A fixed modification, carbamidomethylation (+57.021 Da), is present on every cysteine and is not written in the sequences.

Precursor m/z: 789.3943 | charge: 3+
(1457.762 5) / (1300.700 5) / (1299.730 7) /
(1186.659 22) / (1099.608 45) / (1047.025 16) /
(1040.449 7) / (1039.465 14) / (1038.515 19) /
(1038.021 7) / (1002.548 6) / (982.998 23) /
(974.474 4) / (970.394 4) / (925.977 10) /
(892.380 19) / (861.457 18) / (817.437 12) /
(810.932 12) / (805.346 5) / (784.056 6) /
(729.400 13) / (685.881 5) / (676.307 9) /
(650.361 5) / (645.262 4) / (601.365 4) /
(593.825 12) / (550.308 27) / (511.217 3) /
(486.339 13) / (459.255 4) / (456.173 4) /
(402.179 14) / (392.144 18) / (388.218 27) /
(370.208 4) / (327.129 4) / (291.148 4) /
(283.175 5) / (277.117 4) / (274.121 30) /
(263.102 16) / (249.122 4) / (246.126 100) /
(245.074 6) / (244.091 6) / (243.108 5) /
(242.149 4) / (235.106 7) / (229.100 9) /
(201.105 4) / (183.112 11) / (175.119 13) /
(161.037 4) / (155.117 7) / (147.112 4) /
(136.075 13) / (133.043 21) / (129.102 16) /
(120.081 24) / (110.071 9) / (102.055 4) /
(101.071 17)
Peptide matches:
#1 CLQNETYSALSPGKSEDVVLR 99%
Modified residues: only the fixed ones
Elemental formula: C100H164N28O36S
Theoretical neutral mass: 2365.1584 Da
Precursor error: +1.1 ppm
Matched intensity: 65%
Backbone bonds with an ion: 15 of 20
Neutral mass: 2365.161 Da
Order not fixed by the main ion series: C1-L2, G13-K14, S15-E16, V18-L20
Explained peaks: immonium Q = 101.071, immonium E = 102.055, a1 = 133.043, immonium Y = 136.075, y1 = 175.119, LQ internal = 242.149, QN internal = 243.108, NE internal = 244.091, ED internal = 245.074, a2 = 246.126, b2 = 274.121, PGK internal = 283.175, SPGK internal = 370.208, b3 = 402.179, y4 = 486.339, y10 2+ = 550.308, y11 2+ = 593.825, y5 = 601.365, b5 = 645.262, y12 2+ = 650.361, y13 2+ = 685.881, y14 2+ = 729.400, y15 2+ = 810.932, y7 = 817.437, y16 2+ = 861.457, y17 2+ = 925.977, y18-NH3 2+ = 974.474, y18 2+ = 982.998, y9 = 1002.548, y19-H2O 2+ = 1038.021, y19-NH3 2+ = 1038.515, y19 2+ = 1047.025, y10 = 1099.608, y12 = 1299.730

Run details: Sampled organism(s): Homo sapiens. Conditions of this sample: material: ejaculated spermatozoa. The digestion used trypsin. MS2 fragmentation method: HCD.